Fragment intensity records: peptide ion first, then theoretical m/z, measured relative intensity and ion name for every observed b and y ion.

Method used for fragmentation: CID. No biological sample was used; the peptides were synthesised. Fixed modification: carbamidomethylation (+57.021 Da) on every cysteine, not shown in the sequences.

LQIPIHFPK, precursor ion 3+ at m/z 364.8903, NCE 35
426.261=100[y7++] 242.150=31[b2] 369.719=13[y6++] 490.290=10[y8++] 738.430=7[y6] 391.234=5[y3] 528.293=5[y4] 264.650=4[y4++] 351.719=4[b6++] 355.234=4[b3]
244.166=2[y2] 321.192=2[y5++] 452.287=2[b4] 641.377=2[y5]

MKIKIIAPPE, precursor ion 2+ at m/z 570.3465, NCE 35
798.527=100[b7] 342.166=90[y3] 727.490=36[b6] 880.550=34[y8] 245.113=29[y2] 413.203=23[y4] 895.580=18[b8] 767.466=14[y7] 496.820=11[b9++] 504.826=10[y9++]
373.227=8[b3] 260.143=7[b2] 448.294=6[b8++] 501.322=6[b4] 614.406=6[b5] 526.287=4[y5] 639.371=4[y6] 440.779=3[y8++] 1008.645=2[y9] 399.767=1[b7++]

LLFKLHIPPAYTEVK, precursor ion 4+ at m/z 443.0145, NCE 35
509.284=100[y9++] 565.858=33[b10++] 639.335=19[y5] 353.895=18[b9+++] 433.287=18[b7++] 476.271=16[y4] 227.175=11[b2] 320.171=11[y5++] 647.390=11[b11++] 246.181=9[y2]
514.961=9[y13+++] 377.574=8[b10+++] 752.482=7[b6] 481.813=6[b8++] 376.745=5[b6++] 238.639=4[y4++] 375.224=4[y3] 423.240=4[y11+++] 431.929=4[b11+++] 530.339=4[b9++]
321.544=3[b8+++] 465.611=3[b12+++] 541.648=2[b14+++] 552.656=2[y14+++] 452.742=1[y8++] 865.566=1[b7]

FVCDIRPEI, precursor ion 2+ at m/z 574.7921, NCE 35
902.440=100[y7] 451.724=68[y7++] 509.245=43[b8++] 514.298=40[y4] 791.387=38[b6] 358.197=37[y3] 742.409=36[y6] 247.144=29[b2] 407.175=23[b3] 627.382=22[y5]
522.202=17[b4] 635.286=15[b5] 501.258=13[y8++] 261.145=6[y2] 444.723=5[b7++] 888.440=5[b7] 314.195=3[y5++] 371.708=2[y6++] 1001.508=2[y8] 1017.482=2[b8]